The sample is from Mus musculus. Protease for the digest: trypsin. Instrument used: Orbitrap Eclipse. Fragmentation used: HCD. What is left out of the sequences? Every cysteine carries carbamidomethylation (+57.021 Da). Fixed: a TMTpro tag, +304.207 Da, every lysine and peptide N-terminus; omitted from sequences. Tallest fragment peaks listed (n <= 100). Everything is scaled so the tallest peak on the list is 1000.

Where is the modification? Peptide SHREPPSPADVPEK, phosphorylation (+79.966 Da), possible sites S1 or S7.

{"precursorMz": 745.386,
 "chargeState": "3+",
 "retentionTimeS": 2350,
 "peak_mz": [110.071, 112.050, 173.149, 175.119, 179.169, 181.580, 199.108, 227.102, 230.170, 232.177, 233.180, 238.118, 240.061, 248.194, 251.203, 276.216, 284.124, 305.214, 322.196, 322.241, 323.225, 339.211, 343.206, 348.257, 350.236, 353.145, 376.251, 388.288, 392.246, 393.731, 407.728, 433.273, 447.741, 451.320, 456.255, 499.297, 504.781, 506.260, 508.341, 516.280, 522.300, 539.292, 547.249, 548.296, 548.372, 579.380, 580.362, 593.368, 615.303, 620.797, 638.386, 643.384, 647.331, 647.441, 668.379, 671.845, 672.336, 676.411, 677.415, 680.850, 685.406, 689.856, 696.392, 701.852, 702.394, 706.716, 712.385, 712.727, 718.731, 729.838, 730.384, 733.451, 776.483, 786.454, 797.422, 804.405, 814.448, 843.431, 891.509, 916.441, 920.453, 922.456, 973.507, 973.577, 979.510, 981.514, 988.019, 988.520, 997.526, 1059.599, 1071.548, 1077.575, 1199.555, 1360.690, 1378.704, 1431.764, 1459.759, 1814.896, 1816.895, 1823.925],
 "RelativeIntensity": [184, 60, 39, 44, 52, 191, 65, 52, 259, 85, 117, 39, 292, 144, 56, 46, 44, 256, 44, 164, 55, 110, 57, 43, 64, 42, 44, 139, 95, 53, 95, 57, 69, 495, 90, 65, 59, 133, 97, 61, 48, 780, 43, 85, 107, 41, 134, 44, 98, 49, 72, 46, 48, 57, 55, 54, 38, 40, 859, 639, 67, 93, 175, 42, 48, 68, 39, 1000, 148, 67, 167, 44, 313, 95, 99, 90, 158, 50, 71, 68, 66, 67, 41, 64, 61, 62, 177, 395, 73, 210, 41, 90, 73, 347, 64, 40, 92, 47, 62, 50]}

SHREPPS(+79.97)PADVPEK, modified at S7. It is S7, and not S1, that fits b1 at 392.246, b4^2+ at 407.728 and b4 at 814.448.

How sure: high, 99%
Marked peaks:
110.071	immonium H
199.108	int(EP-CO)
227.102	int(EP)
284.124	int(PAD)
305.214	intact tag
339.211	y3^2+
343.206	b3^2+
392.246	b1
407.728	b4^2+
447.741	b5-NH3^2+
451.320	y1
456.255	b5^2+
504.781	b6^2+
539.292	b7-H3PO4^2+
580.362	y2
668.379	b3-NH3
677.415	y3
680.850	b10-H3PO4^2+
685.406	b3
701.852	y10-H2O^2+
712.727	precursor-H3PO4^3+
729.838	b10^2+
730.384	b11-H3PO4^2+
776.483	y4
786.454	a4
797.422	b4-NH3
814.448	b4
843.431	b13-H3PO4^2+
891.509	y5
1059.599	y7
1077.575	b7-H3PO4
1360.690	b10-H3PO4
1459.759	b11-H3PO4